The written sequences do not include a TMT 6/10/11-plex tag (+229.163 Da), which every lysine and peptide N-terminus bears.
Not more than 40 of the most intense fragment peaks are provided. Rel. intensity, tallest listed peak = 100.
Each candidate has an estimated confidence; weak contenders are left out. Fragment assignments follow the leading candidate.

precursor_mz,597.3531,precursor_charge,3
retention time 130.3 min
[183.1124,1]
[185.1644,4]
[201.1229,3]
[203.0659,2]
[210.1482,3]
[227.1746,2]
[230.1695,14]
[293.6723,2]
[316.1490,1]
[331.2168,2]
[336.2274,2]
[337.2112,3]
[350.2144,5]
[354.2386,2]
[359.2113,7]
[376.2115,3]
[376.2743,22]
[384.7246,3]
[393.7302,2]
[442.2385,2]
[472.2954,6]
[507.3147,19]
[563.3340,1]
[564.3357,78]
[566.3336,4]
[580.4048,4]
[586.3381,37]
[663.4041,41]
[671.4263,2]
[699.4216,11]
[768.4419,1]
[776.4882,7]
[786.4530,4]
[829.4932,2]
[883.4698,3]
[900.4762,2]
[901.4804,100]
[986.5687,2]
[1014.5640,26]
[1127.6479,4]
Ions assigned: 376.2743 y1 +K, 507.3147 y2 +M, 564.3357 y3 +G, 663.4041 y4 +V, 776.4882 y5 +I, 359.2113 b1 +E, 472.2954 b2 +L, 586.3381 b3 +N, 699.4216 b4 +L, 786.4530 b5 +S, 901.4804 b6 +D, 1014.5640 b7 +I, 1127.6479 b8 +I, 768.4419 b5-H2O, 883.4698 b6-H2O, 331.2168 a1, 671.4263 a4, 986.5687 a7, 183.1124 LS-H2O internal, 201.1229 LS internal, 203.0659 SD internal, 227.1746 II internal, 316.1490 LSD internal, 230.1695 cleaved tag
Possible peptides:
- ELNLSDIIVGMK (0.99)
Modified residues: only the fixed ones; Molecular formula: C74[13C]8H142N16[15N]2O23S; Calculated mass: 1789.0425 Da; Share of listed intensity explained: 90%; Backbone bonds with an ion: 11 of 11; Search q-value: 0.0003; Protein match: Small ribosomal subunit protein mS31 (mRpS31, Q95S88); Location: 161-172; Measured neutral mass: 1789.037 Da; Order not fixed by the main ion series: none

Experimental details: The sample material stems from Drosophila melanogaster. The sample: run type: fraction series; strain: w1118; material: thorax (skeletal muscle), male; mixed conditions: age 1 week and 8 weeks; fraction: 3. Digested with trypsin. The spectra come from Orbitrap Fusion, and fragmentation was by HCD.